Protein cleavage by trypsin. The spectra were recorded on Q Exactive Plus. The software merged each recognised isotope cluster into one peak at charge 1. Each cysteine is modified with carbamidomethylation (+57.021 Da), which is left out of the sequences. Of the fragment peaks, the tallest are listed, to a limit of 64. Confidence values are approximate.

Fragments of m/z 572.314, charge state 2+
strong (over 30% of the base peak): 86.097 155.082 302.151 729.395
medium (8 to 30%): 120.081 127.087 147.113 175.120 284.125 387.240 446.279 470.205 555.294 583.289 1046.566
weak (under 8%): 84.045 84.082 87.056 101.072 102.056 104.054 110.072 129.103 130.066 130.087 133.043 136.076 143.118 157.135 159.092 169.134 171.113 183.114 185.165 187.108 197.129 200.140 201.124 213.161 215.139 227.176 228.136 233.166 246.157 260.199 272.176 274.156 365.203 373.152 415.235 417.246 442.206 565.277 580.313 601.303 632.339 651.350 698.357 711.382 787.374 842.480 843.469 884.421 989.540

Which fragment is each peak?
84.045 = E-H2O immonium, 84.082 = K-NH3 immonium, 86.097 = L/I immonium, 102.056 = E immonium, 120.081 = F immonium, 127.087 = a(2)+, 129.103 = y(1)-H2O+, 130.087 = y(1)-NH3+, 147.113 = y(1)+, 155.082 = b(2)+, 159.092 = W immonium, 260.199 = y(2)+, 274.156 = a(3)+, 284.125 = int. PGE, 302.151 = b(3)+, 365.203 = y(6)++, 373.152 = int. GEW, 387.240 = a(4)+, 415.235 = b(4)+, 446.279 = y(3)+, 470.205 = int. PGEW, 583.289 = int. PGEWI, 632.339 = y(5)+, 698.357 = b(7)+, 711.382 = y(6)-H2O+, 729.395 = y(6)+, 842.480 = y(7)+, 884.421 = b(8)+, 989.540 = y(8)+, 1046.566 = y(9)+

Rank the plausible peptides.
PGFIPGEWIK
Confidence in the match: near certain, 99%

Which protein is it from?
Bifunctional protein FolD (folD, A0A427KPL3), residues 213 to 222.

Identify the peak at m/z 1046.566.
m/z 1046.566 is identified as y(9)+, representing the last 9 residues (GFIPGEWIK), charge 1+.